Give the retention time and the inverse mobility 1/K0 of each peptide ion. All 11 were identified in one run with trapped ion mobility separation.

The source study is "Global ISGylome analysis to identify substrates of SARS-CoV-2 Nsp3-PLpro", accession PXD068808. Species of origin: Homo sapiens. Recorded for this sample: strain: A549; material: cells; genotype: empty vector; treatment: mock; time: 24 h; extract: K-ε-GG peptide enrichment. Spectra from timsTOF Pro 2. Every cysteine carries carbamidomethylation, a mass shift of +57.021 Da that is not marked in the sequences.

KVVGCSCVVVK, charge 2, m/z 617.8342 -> 1/K0 0.878, RT 20.6 min
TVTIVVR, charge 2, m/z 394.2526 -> 1/K0 0.723, RT 26.7 min
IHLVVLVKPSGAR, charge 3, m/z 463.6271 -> 1/K0 0.810, RT 30.0 min
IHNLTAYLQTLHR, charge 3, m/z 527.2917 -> 1/K0 0.792, RT 34.1 min
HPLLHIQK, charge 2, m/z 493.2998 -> 1/K0 0.793, RT 20.1 min
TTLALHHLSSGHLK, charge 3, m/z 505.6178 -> 1/K0 0.766, RT 22.5 min
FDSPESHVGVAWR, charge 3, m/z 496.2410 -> 1/K0 0.740, RT 30.9 min
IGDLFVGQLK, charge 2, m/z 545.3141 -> 1/K0 0.825, RT 38.6 min
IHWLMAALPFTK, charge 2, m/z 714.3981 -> 1/K0 0.945, RT 45.6 min
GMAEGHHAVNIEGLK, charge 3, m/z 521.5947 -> 1/K0 0.798, RT 24.4 min
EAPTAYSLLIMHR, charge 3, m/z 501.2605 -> 1/K0 0.792, RT 38.6 min